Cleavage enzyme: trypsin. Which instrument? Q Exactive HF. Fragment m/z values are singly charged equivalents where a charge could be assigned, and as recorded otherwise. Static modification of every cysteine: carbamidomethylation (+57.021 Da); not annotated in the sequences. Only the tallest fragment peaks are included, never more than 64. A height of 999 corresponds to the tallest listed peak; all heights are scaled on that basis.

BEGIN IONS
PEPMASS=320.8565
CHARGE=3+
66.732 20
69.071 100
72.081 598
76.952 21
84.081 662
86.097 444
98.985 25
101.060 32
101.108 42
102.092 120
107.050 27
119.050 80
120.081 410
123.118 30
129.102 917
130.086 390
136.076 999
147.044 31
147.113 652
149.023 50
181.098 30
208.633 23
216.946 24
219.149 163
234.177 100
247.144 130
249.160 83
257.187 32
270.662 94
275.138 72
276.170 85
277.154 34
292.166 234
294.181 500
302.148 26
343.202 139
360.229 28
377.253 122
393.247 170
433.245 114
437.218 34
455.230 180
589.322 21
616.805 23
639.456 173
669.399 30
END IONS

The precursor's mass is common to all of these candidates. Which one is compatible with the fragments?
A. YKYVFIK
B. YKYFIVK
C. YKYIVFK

Answer C: YKYIVFK. Counting the matched b and y ions gives 4 for A, 4 for B and 6 for C.

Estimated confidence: 99%
Annotation:
- imm. V, 72.081
- imm. K-NH3, 84.081
- imm. L/I, 86.097
- imm. K, 101.108
- imm. F, 120.081
- y1-H2O, 129.102
- y1-NH3, 130.086
- imm. Y, 136.076
- y1, 147.113
- int. VF-CO, 219.149
- int. VF, 247.144
- b2-NH3, 275.138
- y2-H2O, 276.170
- y2-NH3, 277.154
- b2, 292.166
- y2, 294.181
- int. IVF, 360.229
- y3, 393.247
- b3-H2O, 437.218
- b3, 455.230
- y5, 669.399